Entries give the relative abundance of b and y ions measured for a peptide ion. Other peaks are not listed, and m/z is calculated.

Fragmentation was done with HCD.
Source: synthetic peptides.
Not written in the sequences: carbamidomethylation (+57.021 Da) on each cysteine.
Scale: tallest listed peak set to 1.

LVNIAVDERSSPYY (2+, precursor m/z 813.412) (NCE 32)
327.203  1.000 "b3", 1186.537  0.810 "y10", 901.405  0.510 "y7", 213.160  0.450 "b2"
1115.500  0.440 "y9", 1016.432  0.350 "y8", 442.197  0.250 "y3", 1413.664  0.200 "y12"
1299.622  0.140 "y11", 772.362  0.110 "y6", 1184.627  0.110 "b11", 182.081  0.100 "y1"
440.287  0.100 "b4", 345.145  0.090 "y2", 511.324  0.090 "b5", 1010.563  0.030 "b9"
529.229  0.020 "y4"

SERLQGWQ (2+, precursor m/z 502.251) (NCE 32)
147.076  1.000 "y1", 671.347  0.750 "b6", 857.426  0.700 "b7", 614.326  0.520 "b5"
373.183  0.210 "b3", 486.267  0.150 "b4", 787.421  0.100 "y6", 333.156  0.080 "y2"
217.082  0.050 "b2", 429.217  0.050 "b7++", 390.177  0.030 "y3", 518.236  0.020 "y4"

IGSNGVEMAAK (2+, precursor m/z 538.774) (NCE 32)
963.456  1.000 "y10", 549.270  0.390 "y5", 705.360  0.390 "y7", 906.435  0.370 "y9"
171.113  0.360 "b2", 420.228  0.200 "y4", 819.403  0.190 "y8", 147.113  0.180 "y1"
648.339  0.160 "y6", 218.150  0.110 "y2", 289.187  0.110 "y3", 258.145  0.080 "b3"
372.188  0.040 "b4", 453.721  0.030 "y9++", 429.209  0.020 "b5", 482.232  0.020 "y10++"

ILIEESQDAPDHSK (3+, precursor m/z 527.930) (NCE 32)
583.283  1.000 "y5", 227.175  0.900 "b2", 678.307  0.680 "y12++", 769.348  0.640 "y7"
654.321  0.530 "y6", 621.765  0.310 "y11++", 371.204  0.270 "y3", 984.438  0.270 "y9"
1113.481  0.270 "y10", 557.244  0.200 "y10++", 234.145  0.190 "y2", 734.849  0.190 "y13++"
1242.523  0.140 "y11", 292.145  0.130 "y5++", 897.406  0.130 "y8", 147.113  0.110 "y1"
492.723  0.110 "y9++", 486.231  0.070 "y4", 340.259  0.060 "b3", 469.302  0.060 "b4"
327.664  0.050 "y6++", 598.345  0.050 "b5", 928.462  0.050 "b8", 685.377  0.040 "b6"
813.435  0.010 "b7"

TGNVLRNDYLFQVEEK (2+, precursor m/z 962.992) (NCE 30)
1146.590  1.000 "b10", 1293.659  0.790 "b11", 147.113  0.631 "y1", 504.266  0.579 "y4"
870.443  0.579 "b8", 1520.786  0.579 "b13", 405.198  0.474 "y3", 1421.717  0.474 "b12"
276.155  0.421 "y2", 711.362  0.421 "b12++", 1033.506  0.421 "b9", 1649.828  0.421 "b14"
779.393  0.368 "y6", 1055.541  0.316 "y8", 632.325  0.263 "y5", 573.799  0.158 "b10++"
647.333  0.158 "b11++", 760.896  0.158 "b13++", 273.119  0.105 "b3", 517.257  0.105 "b9++"
641.373  0.105 "b6", 1778.871  0.105 "b15"

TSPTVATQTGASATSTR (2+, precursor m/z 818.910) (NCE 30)
1151.565  1.000 "y12", 724.871  0.950 "y15++", 1080.528  0.750 "y11", 851.422  0.600 "y9"
750.374  0.470 "y8", 979.480  0.440 "y10", 622.315  0.200 "y6", 1250.634  0.200 "y13"
387.187  0.090 "b4", 486.256  0.090 "b5", 557.293  0.080 "b6", 693.353  0.080 "y7"
768.387  0.080 "y16++", 363.199  0.070 "y3", 464.246  0.070 "y4", 535.283  0.070 "y5"
1351.681  0.070 "y14", 1448.734  0.060 "y15", 189.087  0.050 "b2", 175.119  0.030 "y1"
625.820  0.030 "y13++", 276.167  0.020 "y2", 286.140  0.020 "b3", 658.341  0.020 "b7"
786.399  0.020 "b8", 887.447  0.020 "b9", 1361.654  0.020 "b15"

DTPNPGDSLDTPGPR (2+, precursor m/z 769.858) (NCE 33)
1111.538  1.000 "y11", 556.273  0.700 "y11++", 527.294  0.320 "y5", 661.820  0.310 "y13++"
842.437  0.210 "y8", 426.246  0.160 "y4", 1014.485  0.140 "y10", 642.321  0.130 "y6"
957.464  0.090 "y9", 1225.581  0.080 "y12", 613.294  0.070 "y12++", 755.405  0.070 "y7"
1322.634  0.050 "y13", 217.082  0.040 "b2", 428.178  0.030 "b4", 272.172  0.010 "y2"
329.193  0.010 "y3", 712.344  0.010 "y14++"

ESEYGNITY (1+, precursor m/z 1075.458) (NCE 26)
793.336  1.000 "b7", 680.252  0.550 "b6", 730.341  0.270 "y6", 894.384  0.260 "b8"
346.124  0.190 "b3", 283.129  0.160 "y2", 509.188  0.120 "b4", 566.209  0.090 "b5"
567.277  0.060 "y5", 217.082  0.040 "b2", 510.256  0.040 "y4", 396.213  0.030 "y3"
182.081  0.010 "y1"

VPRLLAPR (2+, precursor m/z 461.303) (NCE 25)
650.435  1.000 "b6", 175.119  0.702 "y1", 363.243  0.583 "y6++", 569.377  0.548 "y5"
411.769  0.524 "y7++", 353.230  0.298 "b3", 747.488  0.274 "b7", 272.172  0.262 "y2"
456.293  0.238 "y4", 579.398  0.202 "b5", 343.209  0.131 "y3", 466.314  0.071 "b4"
374.247  0.060 "b7++", 197.128  0.048 "b2"

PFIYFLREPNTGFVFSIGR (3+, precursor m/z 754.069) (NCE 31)
245.128  1.000 "b2", 951.997  0.980 "y16++", 1008.539  0.840 "y17++", 870.465  0.420 "y15++"
1082.073  0.310 "y18++", 358.213  0.260 "b3", 579.325  0.200 "y5", 796.931  0.190 "y14++"
740.389  0.130 "y13++", 678.393  0.120 "y6", 882.483  0.110 "y8", 432.257  0.090 "y4"
825.462  0.060 "y7", 1194.627  0.060 "y11", 521.276  0.050 "b4", 175.119  0.040 "y1"
983.531  0.040 "y9", 668.344  0.030 "b5", 1066.572  0.030 "b8", 232.140  0.020 "y2"
345.224  0.020 "y3", 533.790  0.020 "b8++", 639.338  0.020 "b10++", 718.372  0.020 "b12++"
937.529  0.020 "b7", 1323.669  0.020 "y12", 597.817  0.010 "y11++", 689.861  0.010 "b11++"
1097.574  0.010 "y10"

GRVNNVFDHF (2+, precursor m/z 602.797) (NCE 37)
902.448  1.000 "b8", 303.145  0.410 "y2", 541.284  0.260 "b5", 640.353  0.200 "b6"
787.421  0.120 "b7", 520.257  0.080 "b9++", 166.086  0.060 "y1", 418.172  0.060 "y3"
214.130  0.040 "b2", 427.241  0.040 "b4", 565.241  0.030 "y4", 271.146  0.020 "b5++"
313.198  0.020 "b3", 320.680  0.020 "b6++", 892.395  0.020 "y7", 1039.507  0.020 "b9"

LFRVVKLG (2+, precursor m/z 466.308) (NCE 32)
743.493  1.000 "b6", 428.792  0.680 "b7++", 615.398  0.460 "b5", 189.123  0.370 "y2"
516.329  0.140 "b4", 417.261  0.120 "b3", 317.218  0.100 "y3", 372.250  0.090 "b6++"
261.160  0.060 "b2"

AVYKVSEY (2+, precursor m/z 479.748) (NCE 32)
788.383  1.000 "y6", 182.081  0.730 "y1", 171.113  0.520 "b2", 625.319  0.370 "y5"
561.340  0.120 "b5", 497.224  0.080 "y4", 777.414  0.080 "b7", 311.124  0.060 "y2"
398.156  0.060 "y3", 648.372  0.050 "b6", 334.176  0.040 "b3", 887.451  0.040 "y7"
462.271  0.030 "b4"

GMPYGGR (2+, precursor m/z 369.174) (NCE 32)
452.225  1.000 "y4", 549.278  0.750 "y5", 289.162  0.500 "y3", 275.143  0.330 "y5++"
175.119  0.110 "y1", 189.069  0.050 "b2", 232.140  0.010 "y2"